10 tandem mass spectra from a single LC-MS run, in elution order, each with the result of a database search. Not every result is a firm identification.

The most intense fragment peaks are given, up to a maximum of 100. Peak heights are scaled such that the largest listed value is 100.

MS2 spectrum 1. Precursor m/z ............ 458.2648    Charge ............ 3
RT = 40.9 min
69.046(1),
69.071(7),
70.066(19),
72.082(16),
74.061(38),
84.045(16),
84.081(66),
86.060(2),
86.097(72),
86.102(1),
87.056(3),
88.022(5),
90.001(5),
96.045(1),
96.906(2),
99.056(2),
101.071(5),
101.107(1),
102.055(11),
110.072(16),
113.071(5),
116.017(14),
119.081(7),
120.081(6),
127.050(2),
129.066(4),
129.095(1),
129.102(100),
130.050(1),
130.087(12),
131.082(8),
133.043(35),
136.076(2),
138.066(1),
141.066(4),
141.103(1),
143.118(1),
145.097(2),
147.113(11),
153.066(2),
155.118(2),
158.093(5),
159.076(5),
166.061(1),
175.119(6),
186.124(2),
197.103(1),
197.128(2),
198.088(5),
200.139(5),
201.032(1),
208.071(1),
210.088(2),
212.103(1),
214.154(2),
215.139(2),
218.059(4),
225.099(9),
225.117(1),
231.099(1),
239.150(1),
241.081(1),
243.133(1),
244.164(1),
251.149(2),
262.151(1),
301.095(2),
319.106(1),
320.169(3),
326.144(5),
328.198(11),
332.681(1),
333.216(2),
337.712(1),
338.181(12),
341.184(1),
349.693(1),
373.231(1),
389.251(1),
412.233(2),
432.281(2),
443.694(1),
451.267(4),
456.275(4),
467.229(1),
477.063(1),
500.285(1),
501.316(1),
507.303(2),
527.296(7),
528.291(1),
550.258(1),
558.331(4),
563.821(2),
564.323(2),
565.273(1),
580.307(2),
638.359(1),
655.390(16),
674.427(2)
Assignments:
129.102: y1-H2O
86.097: imm. L/I
84.081: imm. K-NH3
74.061: y1 2+
84.045: imm. E-H2O
72.082: imm. V
130.087: y1-NH3
147.113: y1
102.055: imm. E
120.081: b2-H2O 2+
101.071: imm. Q
432.281: y4
333.216: y3
674.427: y7
239.150: b2-H2O
341.184: b6-H2O 2+
337.712: y7 2+
101.107: a1
373.231: y8 2+
Sequence: KQIEEAGGKVSVK
Probability correct: 0.75
Runners-up: another sequence or form 0.25

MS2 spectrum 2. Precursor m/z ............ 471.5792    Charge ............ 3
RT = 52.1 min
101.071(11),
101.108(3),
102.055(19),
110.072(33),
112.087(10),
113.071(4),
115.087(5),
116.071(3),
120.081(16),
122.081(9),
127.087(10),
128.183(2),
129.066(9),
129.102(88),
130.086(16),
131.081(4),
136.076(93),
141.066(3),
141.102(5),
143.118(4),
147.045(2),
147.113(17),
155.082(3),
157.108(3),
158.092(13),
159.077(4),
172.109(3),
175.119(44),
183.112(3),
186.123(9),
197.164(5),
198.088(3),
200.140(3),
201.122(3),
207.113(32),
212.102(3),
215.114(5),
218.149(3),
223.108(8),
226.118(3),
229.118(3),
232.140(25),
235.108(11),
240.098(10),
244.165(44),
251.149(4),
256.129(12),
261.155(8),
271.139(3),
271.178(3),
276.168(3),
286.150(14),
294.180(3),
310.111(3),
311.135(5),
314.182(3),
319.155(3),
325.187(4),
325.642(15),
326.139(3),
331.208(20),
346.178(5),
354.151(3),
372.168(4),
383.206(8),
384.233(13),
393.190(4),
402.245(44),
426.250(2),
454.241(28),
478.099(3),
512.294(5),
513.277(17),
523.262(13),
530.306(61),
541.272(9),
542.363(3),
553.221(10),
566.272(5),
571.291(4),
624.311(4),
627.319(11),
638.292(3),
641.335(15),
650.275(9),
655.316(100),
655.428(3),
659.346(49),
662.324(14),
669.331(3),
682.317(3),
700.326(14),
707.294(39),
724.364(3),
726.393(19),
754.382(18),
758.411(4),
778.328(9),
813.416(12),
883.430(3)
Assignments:
655.316: b6
530.306: y5
659.346: y6
402.245: y4
175.119: y1
454.241: b4
232.140: y2
331.208: y3
726.393: a7
102.055: imm. E
754.382: b7
513.277: y5-NH3
641.335: y6-H2O
286.150: b2
158.092: y1-NH3
523.262: b5-H2O
384.233: y4-H2O
256.129: int. PAS
627.319: a6
101.071: imm. Q
112.087: imm. R-NH3
541.272: b5
383.206: b3
215.114: y2-NH3
758.411: y7
638.292: b6-NH3
157.108: y1-H2O
883.430: b8
314.182: y3-NH3
319.155: b6-H2O 2+
271.139: b5 2+
Sequence: REPASNVEQAVGR
Probability correct: 0.99
Runners-up: none close
Modified residues: none

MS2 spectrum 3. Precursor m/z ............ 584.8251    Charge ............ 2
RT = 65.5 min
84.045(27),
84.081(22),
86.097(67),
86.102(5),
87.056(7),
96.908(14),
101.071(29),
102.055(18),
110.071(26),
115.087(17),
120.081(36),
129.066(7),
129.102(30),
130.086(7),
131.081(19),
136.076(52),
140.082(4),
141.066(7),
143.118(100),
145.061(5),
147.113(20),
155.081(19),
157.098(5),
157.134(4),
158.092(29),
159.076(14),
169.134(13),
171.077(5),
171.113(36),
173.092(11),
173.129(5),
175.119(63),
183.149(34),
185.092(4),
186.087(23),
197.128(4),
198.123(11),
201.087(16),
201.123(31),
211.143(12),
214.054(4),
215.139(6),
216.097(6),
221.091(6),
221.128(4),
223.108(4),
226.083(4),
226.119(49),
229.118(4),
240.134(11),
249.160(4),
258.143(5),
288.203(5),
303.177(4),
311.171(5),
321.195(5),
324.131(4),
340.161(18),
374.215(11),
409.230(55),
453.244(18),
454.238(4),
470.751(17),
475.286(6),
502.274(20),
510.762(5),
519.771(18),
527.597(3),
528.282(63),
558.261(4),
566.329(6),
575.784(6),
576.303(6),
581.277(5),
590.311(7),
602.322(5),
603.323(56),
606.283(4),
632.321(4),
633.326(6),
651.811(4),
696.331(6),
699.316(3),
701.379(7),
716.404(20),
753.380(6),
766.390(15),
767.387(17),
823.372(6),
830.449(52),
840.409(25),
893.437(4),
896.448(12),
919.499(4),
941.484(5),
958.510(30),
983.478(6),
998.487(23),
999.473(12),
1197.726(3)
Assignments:
86.097: imm. L/I
528.282: y9 2+
175.119: y1
603.323: y5
830.449: y7
183.149: a2
958.510: y8
158.092: y1-NH3
101.071: imm. Q
84.045: imm. Q-NH3
502.274: y4
716.404: y6
519.771: y9-NH3 2+
340.161: int. PQN
453.244: b4
470.751: y8-H2O 2+
211.143: b2
374.215: y3
87.056: imm. N
576.303: precursor-NH3 2+
566.329: b5
941.484: y8-NH3
321.195: b3-H2O
303.177: y2
Sequence: LPQNLTQAQR
Probability correct: 0.99
Runners-up: none close
Modified residues: none

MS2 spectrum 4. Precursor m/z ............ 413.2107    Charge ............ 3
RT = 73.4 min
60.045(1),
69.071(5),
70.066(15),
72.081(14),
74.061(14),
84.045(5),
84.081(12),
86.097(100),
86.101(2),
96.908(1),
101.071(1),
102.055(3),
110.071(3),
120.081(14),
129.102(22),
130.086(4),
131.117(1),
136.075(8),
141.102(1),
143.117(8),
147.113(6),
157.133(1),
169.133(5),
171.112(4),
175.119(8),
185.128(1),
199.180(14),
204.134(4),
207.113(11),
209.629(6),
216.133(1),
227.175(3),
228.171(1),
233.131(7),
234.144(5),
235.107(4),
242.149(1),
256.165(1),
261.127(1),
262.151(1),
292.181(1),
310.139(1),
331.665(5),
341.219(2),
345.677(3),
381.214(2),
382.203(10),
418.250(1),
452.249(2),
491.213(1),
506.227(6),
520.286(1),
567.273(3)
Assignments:
86.097: imm. L/I
199.180: a2
120.081: imm. F
207.113: int. SF-CO
175.119: y1
506.227: y8 2+
209.629: y3 2+
331.665: y5 2+
84.045: imm. E-H2O
235.107: int. SF
227.175: b2
102.055: imm. E
418.250: y3
60.045: imm. S
Sequence: IISFDEDSRR
Probability correct: 0.85
Runners-up: another sequence or form 0.15
Modified residues: none

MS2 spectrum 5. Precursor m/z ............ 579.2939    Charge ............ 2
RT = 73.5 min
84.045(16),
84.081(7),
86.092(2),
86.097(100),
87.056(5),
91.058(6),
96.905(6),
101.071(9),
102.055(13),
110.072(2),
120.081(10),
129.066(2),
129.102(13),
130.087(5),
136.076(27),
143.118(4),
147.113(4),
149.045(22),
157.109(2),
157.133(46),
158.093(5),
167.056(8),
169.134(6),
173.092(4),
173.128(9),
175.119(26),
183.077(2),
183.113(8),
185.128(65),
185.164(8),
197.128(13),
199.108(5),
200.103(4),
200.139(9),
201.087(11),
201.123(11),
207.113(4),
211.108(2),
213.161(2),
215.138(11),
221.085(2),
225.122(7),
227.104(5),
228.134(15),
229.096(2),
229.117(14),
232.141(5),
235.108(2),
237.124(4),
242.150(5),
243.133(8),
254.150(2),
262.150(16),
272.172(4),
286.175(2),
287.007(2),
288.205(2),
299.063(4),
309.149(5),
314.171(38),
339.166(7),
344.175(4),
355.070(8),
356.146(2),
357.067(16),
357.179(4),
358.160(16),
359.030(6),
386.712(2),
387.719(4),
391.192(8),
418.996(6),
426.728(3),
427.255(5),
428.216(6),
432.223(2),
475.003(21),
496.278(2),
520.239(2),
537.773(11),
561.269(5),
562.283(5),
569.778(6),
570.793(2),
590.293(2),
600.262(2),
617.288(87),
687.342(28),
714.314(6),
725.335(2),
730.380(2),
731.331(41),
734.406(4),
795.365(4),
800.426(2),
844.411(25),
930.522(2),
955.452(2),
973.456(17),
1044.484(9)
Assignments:
86.097: imm. L/I
617.288: y5
185.128: b2
157.133: a2
731.331: y6
314.171: b3
175.119: y1
844.411: y7
973.456: y8
84.045: imm. E-H2O
262.150: y2
228.134: int. LN
102.055: imm. E
215.138: int. EL-CO
201.087: int. AE
200.139: int. LN-CO
1044.484: y9
391.192: y3
243.133: int. EL
225.122: int. EL-H2O
339.166: int. ELN-H2O
428.216: int. AELN
309.149: y5 2+
199.108: int. PE-CO
427.255: b4
158.093: y1-NH3
87.056: imm. N
227.104: int. PE
173.092: int. AE-CO
357.179: int. ELN
157.109: y1-H2O
520.239: y4
600.262: y5-NH3
286.175: a3
183.077: int. AE-H2O
356.146: int. PEE
955.452: y8-H2O
Sequence: LAELNPEESR
Probability correct: 0.99
Runners-up: none close
Modified residues: none

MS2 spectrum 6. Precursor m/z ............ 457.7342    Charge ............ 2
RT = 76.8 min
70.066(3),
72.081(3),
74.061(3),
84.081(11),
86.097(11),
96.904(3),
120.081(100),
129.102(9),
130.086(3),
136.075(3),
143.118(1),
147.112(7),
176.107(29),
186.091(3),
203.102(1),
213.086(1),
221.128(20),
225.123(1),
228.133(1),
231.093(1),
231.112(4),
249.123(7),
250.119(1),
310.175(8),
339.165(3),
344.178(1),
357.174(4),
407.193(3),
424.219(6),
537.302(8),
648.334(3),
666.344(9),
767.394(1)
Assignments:
120.081: imm. F
221.128: a2
86.097: imm. L/I
84.081: imm. K-NH3
129.102: y1-H2O
666.344: y5
310.175: y2
537.302: y4
147.112: y1
249.123: b2
424.219: y3
231.112: b2-H2O
357.174: int. ELN
136.075: imm. Y
339.165: int. ELN-H2O
130.086: y1-NH3
648.334: y5-H2O
407.193: y3-NH3
74.061: imm. T
228.133: int. LN
767.394: y6
344.178: int. TEL
Sequence: FTELNYK
Probability correct: 0.99
Runners-up: none close
Modified residues: none

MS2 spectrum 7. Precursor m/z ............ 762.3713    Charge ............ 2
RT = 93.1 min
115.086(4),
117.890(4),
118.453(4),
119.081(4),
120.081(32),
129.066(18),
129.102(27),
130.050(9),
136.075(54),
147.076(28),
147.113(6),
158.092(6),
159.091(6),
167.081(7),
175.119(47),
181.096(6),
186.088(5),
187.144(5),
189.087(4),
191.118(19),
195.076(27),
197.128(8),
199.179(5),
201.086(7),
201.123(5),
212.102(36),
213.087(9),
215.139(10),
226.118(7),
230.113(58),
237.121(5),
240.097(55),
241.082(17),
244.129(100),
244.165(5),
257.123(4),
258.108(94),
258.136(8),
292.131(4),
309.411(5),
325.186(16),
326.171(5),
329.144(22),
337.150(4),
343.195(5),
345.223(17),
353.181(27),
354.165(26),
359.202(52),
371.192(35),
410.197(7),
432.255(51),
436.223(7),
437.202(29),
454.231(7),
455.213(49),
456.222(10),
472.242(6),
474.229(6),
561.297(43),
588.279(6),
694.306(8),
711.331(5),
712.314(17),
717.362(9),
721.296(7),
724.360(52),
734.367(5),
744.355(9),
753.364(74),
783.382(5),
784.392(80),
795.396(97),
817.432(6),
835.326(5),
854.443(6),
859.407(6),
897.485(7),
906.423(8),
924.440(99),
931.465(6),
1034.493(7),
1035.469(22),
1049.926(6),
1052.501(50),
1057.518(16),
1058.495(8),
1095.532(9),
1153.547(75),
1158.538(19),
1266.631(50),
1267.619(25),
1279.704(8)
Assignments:
924.440: y8
795.396: y7
258.108: b2
1153.547: y10
753.364: precursor-H2O 2+
230.113: a2
240.097: b2-H2O
136.075: imm. Y
724.360: y6
432.255: y4
1266.631: y11
1052.501: y9
455.213: b4-NH3
175.119: y1
561.297: y5
371.192: b3
353.181: b3-H2O
354.165: b3-NH3
329.144: int. QEA
1035.469: y9-NH3
345.223: y3
241.082: b2-NH3
712.314: b6-NH3
215.139: int. LT
906.423: y8-H2O
197.128: int. LT-H2O
201.086: int. EA
1034.493: y9-H2O
454.231: b4-H2O
472.242: b4
158.092: y1-NH3
343.195: a3
187.144: int. LT-CO
711.331: b6-H2O
Sequence: QELTQEAYESAVR
Probability correct: 0.99
Runners-up: none close
Modified residues: none

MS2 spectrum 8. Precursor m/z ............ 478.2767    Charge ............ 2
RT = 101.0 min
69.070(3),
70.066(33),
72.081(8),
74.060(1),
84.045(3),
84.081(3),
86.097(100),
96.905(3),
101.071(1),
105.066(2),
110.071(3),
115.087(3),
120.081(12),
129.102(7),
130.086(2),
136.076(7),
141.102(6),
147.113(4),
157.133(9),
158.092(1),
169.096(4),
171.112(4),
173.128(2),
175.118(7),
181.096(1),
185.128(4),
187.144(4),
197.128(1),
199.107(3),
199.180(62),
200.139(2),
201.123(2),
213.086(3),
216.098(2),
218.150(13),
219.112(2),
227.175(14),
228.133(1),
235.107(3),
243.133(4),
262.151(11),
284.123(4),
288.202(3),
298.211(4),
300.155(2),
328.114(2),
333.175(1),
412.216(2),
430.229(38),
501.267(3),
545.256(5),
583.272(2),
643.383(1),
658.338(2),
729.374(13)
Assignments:
86.097: imm. L/I
199.180: a2
430.229: y4
70.066: imm. P
227.175: b2
218.150: y2
729.374: y7
157.133: int. IA-CO
129.102: y1-H2O
545.256: y5
284.123: int. PDA
298.211: b3
147.113: y1
185.128: int. IA
213.086: int. DP
84.081: imm. K-NH3
300.155: int. AID
412.216: y4-H2O
658.338: y6
328.114: int. DPD
200.139: y2-H2O
201.123: y2-NH3
130.086: y1-NH3
333.175: y3
Sequence: LIAIDPDAK
Probability correct: 0.99
Runners-up: none close
Modified residues: none

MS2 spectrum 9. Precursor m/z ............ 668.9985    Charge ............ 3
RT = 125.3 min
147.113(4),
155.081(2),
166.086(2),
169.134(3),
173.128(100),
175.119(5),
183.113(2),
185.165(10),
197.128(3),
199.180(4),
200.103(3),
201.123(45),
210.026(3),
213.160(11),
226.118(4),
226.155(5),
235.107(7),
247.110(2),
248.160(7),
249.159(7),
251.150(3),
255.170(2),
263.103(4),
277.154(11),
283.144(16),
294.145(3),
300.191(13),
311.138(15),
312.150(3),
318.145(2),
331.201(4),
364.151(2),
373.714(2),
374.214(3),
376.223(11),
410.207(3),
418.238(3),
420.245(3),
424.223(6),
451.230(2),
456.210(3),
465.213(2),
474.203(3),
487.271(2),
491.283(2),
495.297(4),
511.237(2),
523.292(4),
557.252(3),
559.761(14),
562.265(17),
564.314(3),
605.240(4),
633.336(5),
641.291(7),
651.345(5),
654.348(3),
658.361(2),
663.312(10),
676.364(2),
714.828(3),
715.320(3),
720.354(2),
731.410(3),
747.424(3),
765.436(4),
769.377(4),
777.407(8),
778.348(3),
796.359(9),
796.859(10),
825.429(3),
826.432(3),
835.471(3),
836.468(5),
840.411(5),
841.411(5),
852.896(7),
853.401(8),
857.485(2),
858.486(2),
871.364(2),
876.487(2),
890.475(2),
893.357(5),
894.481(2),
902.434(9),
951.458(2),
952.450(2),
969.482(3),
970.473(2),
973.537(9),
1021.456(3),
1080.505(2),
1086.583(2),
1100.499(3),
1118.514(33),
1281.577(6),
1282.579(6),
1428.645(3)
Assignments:
248.160: y2
633.336: b6-H2O
651.345: b6
147.113: y1
769.377: y7
226.118: b4 2+
420.245: y4
654.348: y6
835.471: b8
418.238: b8 2+
251.150: b2
564.314: b5
451.230: b4
373.714: b7-H2O 2+
491.283: y5
Sequence: HLEAISLAAENSDYATATK
Probability correct: 0.90
Runners-up: none close
Modified residues: none
Probable second peptide in the scan: DFTPVTTSVVDR, charge 2, m/z 668.84; its peaks: y1 175.119, b2 263.103, b3 364.151, y6 676.364, y7 777.407, y9 973.537

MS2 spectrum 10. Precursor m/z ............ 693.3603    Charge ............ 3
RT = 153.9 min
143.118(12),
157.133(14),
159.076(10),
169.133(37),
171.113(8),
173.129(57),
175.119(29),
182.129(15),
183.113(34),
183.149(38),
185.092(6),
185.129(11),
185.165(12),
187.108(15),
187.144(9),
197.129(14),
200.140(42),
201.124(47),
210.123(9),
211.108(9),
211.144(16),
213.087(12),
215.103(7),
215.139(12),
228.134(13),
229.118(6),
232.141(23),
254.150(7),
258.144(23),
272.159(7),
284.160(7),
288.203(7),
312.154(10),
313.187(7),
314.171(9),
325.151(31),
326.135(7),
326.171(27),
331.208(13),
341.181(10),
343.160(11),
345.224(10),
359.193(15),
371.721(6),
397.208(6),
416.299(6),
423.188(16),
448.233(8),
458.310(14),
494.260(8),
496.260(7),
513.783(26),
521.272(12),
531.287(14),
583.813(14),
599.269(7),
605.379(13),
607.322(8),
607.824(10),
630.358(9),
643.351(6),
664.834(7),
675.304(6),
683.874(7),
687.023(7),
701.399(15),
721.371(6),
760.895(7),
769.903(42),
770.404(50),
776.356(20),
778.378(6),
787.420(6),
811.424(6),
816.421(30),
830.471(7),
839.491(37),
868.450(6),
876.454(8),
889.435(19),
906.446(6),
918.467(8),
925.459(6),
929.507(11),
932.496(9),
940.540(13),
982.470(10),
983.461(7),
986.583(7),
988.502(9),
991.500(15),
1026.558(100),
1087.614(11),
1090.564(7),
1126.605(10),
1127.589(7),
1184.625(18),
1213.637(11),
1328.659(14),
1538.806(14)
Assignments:
175.119: y1
776.356: y6
889.435: y7
991.500: b9
1126.605: y10-H2O
988.502: y8
448.233: b4
1127.589: y10-NH3
496.260: b9 2+
1090.564: b10
643.351: b12-NH3 2+
787.420: b7
675.304: y5
Sequence: HVPNPIEFGVVITDEQQR
Probability correct: 0.90
Runners-up: none close
Modified residues: none

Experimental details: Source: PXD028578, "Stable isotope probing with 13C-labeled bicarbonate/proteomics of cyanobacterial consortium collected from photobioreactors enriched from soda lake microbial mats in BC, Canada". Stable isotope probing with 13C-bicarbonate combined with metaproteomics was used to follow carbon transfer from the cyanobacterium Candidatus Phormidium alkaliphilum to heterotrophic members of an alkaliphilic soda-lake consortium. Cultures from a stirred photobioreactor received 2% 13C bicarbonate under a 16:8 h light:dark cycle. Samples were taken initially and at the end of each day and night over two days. The sample: organism: cyanobacterial consortium (Candidatus Phormidium alkaliphilum with heterotrophic bacteria); material: cell pellet; treatment: 13C-bicarbonate (2% 13C); setting: stirred photobioreactor, 16:8 h light:dark. The digest was prepared with trypsin. Data were collected with HCD fragmentation on Q Exactive.